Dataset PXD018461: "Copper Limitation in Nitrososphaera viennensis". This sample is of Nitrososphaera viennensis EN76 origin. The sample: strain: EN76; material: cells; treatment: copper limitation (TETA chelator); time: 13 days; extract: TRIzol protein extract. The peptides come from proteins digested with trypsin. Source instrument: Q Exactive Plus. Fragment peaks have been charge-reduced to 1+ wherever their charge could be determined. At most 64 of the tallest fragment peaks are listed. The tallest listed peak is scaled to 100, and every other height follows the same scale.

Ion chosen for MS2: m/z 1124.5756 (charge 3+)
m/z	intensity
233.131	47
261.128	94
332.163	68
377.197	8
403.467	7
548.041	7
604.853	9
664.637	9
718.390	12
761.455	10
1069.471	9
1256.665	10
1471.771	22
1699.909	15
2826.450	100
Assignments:
y24: 2826.450
b2: 261.128
b3: 332.163
a2: 233.131
y14: 1699.909
y6: 718.390
y3: 377.197
Rank 1: M[Oxidation]LAVDPFADENNLILHFLINKNDILDMAR - tentative
Precursor neutral mass: 3370.705 Da